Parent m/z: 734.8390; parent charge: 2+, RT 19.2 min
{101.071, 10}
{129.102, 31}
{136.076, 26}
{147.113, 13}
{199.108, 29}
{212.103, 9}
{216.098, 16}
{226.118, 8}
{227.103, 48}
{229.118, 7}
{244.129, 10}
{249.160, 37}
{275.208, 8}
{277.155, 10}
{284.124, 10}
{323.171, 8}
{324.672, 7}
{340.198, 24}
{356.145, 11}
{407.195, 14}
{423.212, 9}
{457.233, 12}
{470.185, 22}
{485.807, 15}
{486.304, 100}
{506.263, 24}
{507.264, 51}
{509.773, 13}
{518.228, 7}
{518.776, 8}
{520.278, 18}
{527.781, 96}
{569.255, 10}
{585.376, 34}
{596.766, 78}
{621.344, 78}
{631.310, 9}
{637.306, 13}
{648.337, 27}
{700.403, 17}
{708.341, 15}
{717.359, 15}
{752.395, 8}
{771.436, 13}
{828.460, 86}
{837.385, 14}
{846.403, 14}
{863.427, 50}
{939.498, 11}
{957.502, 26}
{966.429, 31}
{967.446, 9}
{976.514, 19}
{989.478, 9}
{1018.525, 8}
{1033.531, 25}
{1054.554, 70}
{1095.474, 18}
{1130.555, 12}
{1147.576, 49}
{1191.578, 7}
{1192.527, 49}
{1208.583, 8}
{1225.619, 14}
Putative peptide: YIPEEEAYNGQR, very high
PTMs: none | Chemical formula: C64H93N17O23 | Theoretical neutral mass: 1467.6630 Da | Precursor error: +0.3 ppm | Intensity explained: 19% | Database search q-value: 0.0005 | From protein: Gliding motility-associated lipoprotein GldK (Celly_0759, F0RCB4) | Protein's organism: Cellulophaga lytica | Neutral mass: 1467.663 Da
Fragment matches:
{101.071, 10} imm Q
{129.102, 31} unknown
{136.076, 26} imm Y
{147.113, 13} unknown
{199.108, 29} unknown
{212.103, 9} unknown
{216.098, 16} unknown
{226.118, 8} unknown
{227.103, 48} unknown
{229.118, 7} unknown
{244.129, 10} unknown
{249.160, 37} a2
{275.208, 8} unknown
{277.155, 10} b2
{284.124, 10} unknown
{323.171, 8} unknown
{324.672, 7} unknown
{340.198, 24} unknown
{356.145, 11} unknown
{407.195, 14} unknown
{423.212, 9} unknown
{457.233, 12} unknown
{470.185, 22} unknown
{485.807, 15} unknown
{486.304, 100} unknown
{506.263, 24} unknown
{507.264, 51} unknown
{509.773, 13} unknown
{518.228, 7} unknown
{518.776, 8} unknown
{520.278, 18} unknown
{527.781, 96} unknown
{569.255, 10} unknown
{585.376, 34} unknown
{596.766, 78} y10 2+
{621.344, 78} unknown
{631.310, 9} unknown
{637.306, 13} y5
{648.337, 27} unknown
{700.403, 17} unknown
{708.341, 15} y6
{717.359, 15} unknown
{752.395, 8} unknown
{771.436, 13} unknown
{828.460, 86} unknown
{837.385, 14} y7
{846.403, 14} unknown
{863.427, 50} unknown
{939.498, 11} unknown
{957.502, 26} unknown
{966.429, 31} y8
{967.446, 9} unknown
{976.514, 19} unknown
{989.478, 9} unknown
{1018.525, 8} unknown
{1033.531, 25} unknown
{1054.554, 70} unknown
{1095.474, 18} y9
{1130.555, 12} unknown
{1147.576, 49} unknown
{1191.578, 7} unknown
{1192.527, 49} y10
{1208.583, 8} unknown
{1225.619, 14} unknown

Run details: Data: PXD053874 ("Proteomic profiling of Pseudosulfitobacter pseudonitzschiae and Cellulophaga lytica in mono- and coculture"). The study's record names Cellulophaga lytica and Pseudosulfitobacter pseudonitzschiae. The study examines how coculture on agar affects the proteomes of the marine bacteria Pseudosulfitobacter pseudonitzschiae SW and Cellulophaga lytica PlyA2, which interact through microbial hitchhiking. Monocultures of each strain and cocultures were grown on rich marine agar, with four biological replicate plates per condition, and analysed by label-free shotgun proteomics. Protease for the digest: trypsin. Note that the data were acquired on Orbitrap Exploris 480 with HCD fragmentation.